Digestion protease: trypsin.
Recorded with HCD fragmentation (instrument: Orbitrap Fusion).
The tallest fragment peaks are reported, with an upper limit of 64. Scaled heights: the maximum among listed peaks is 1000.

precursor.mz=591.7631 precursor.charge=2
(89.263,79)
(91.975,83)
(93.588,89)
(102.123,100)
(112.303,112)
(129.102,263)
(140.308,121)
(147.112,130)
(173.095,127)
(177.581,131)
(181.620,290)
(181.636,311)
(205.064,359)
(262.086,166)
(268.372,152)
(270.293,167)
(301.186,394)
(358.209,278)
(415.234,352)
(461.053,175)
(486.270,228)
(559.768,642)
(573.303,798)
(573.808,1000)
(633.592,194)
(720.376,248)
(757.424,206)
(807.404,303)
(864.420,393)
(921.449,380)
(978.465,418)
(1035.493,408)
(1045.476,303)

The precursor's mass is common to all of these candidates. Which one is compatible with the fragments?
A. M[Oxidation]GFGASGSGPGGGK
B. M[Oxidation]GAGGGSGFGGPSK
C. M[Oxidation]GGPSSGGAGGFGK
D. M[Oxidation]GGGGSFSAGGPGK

Option D. In terms of matched b and y ions, the counts are 5 for A, 4 for B, 6 for C and 14 for D.

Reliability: 0.99
What each peak is: 129.102 y1-H2O, 147.112 y1, 205.064 b2, 262.086 b3, 301.186 y3, 358.209 y4, 415.234 y5, 486.270 y6, 559.768 precursor-CH4SO^2, 573.303 y7, 720.376 y8, 807.404 y9, 864.420 y10, 921.449 y11, 978.465 y12, 1035.493 y13